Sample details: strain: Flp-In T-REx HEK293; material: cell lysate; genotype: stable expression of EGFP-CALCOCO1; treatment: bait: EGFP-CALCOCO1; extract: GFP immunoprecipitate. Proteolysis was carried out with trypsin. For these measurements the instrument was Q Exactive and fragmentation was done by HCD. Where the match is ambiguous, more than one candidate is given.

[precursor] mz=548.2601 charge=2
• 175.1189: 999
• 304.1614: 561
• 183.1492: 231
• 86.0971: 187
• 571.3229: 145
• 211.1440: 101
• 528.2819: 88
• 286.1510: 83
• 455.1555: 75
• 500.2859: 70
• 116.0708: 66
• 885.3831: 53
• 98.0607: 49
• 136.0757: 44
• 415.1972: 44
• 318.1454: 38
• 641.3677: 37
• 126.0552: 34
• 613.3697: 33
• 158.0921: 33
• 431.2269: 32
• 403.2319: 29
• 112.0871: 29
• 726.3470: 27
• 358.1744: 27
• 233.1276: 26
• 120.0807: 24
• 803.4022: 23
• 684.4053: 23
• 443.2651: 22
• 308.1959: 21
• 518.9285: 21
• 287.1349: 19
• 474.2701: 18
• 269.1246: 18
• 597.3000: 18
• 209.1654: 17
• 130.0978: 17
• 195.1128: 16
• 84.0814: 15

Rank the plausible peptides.
LPPYGLC[Trioxidation]ER
Confidence: 0.90

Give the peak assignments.
y1: 175.1189
y2: 304.1614
a2: 183.1492
immonium L/I: 86.0971
b2: 211.1440
b5: 528.2819
y2-H2O: 286.1510
y3: 455.1555
a5: 500.2859
y7: 885.3831
immonium Y: 136.0757
int. PPYG: 415.1972
int. PYG: 318.1454
b6: 641.3677
a6: 613.3697
y1-NH3: 158.0921
int. PYGL: 431.2269
immonium R-NH3: 112.0871
int. PPY: 358.1744
b3: 308.1959
y2-NH3: 287.1349
int. PP: 195.1128